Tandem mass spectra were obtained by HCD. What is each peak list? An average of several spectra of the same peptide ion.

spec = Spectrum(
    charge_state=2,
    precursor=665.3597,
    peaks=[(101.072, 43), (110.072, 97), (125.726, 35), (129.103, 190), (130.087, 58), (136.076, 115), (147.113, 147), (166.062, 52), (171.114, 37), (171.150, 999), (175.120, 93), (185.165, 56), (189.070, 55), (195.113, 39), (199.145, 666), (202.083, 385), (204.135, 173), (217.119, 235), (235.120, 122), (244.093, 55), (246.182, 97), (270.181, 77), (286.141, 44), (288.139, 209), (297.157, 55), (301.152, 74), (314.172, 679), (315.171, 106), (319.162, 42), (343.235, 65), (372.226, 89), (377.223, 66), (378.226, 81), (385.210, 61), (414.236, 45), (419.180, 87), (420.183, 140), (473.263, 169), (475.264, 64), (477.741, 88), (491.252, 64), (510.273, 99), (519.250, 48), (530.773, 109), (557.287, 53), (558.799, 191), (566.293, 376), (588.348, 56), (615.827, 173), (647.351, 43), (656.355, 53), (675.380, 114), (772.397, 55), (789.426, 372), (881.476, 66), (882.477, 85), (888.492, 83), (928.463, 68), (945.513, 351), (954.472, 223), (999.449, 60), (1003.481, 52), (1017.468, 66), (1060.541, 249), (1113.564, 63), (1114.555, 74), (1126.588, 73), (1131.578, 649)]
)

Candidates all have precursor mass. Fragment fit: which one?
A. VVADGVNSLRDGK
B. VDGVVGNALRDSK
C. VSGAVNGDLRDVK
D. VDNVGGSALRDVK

Answer: A
Matched b and y fragment ions: 19 for A, 2 for B, 5 for C and 3 for D.

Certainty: almost certain
Labelled peaks: y1-H2O at 129.103 | y1-NH3 at 130.087 | y1 at 147.113 | internal VA at 171.114 | a2 at 171.150 | b2 at 199.145 | internal NS at 202.083 | y2 at 204.135 | internal ADG at 244.093 | b3 at 270.181 | internal VAD at 286.141 | internal NSL-H2O at 297.157 | y3-H2O at 301.152 | internal NSL at 315.171 | y3 at 319.162 | b4 at 385.210 | internal VNSL at 414.236 | y9++ at 473.263 | y4 at 475.264 | y10++ at 530.773 | y11-H2O++ at 557.287 | y11++ at 566.293 | y5 at 588.348 | y12++ at 615.827 | parent-H2O++ at 656.355 | y6 at 675.380 | y7-NH3 at 772.397 | y7 at 789.426 | y8 at 888.492 | y9 at 945.513 | y10 at 1060.541 | y11-H2O at 1113.564 | y11-NH3 at 1114.555 | b11 at 1126.588 | y11 at 1131.578